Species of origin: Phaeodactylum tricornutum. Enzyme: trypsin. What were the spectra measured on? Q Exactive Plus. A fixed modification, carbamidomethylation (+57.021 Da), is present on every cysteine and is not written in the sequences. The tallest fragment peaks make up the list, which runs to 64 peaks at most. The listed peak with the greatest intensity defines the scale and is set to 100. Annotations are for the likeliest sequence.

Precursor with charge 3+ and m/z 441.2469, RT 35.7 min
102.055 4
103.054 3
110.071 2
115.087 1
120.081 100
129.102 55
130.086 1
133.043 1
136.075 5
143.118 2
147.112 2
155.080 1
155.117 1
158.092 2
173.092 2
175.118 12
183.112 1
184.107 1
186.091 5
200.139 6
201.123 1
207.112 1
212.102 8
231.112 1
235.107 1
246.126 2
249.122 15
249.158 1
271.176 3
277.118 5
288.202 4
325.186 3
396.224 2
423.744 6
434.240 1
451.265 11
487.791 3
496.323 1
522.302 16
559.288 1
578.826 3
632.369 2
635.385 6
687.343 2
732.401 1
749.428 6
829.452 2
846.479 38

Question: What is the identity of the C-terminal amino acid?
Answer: Arginine (R)

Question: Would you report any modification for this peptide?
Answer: No, none to report.

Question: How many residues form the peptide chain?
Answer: Residue count: 11.

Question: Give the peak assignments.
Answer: [(175.118, "y(1) +R"), (288.202, "y(2) +L"), (451.265, "y(3) +Y"), (522.302, "y(4) +A"), (635.385, "y(5) +I"), (749.428, "y(6) +N"), (846.479, "y(7) +P"), (423.744, "y(7)^2"), (487.791, "y(8)^2 +K"), (277.118, "b(2) +FE"), (687.343, "b(6)"), (158.092, "y(1)-17"), (271.176, "y(2)-17"), (434.240, "y(3)-17"), (732.401, "y(6)-17"), (829.452, "y(7)-17"), (578.826, "y(10)-18^2"), (249.122, "a(2)"), (184.107, "int PN-28"), (200.139, "int AK"), (207.112, "int AY-28"), (212.102, "int PN"), (235.107, "int AY"), (325.186, "int PNI"), (396.224, "int PNIA"), (559.288, "int PNIAY"), (102.055, "Imm-E"), (120.081, "Imm-F"), (136.075, "Imm-Y")]

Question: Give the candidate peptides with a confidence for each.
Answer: FEAKPNIAYLR - very strong, 99%

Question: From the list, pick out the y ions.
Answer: y1, y2, y3, y4, y5, y6, y7 and y8.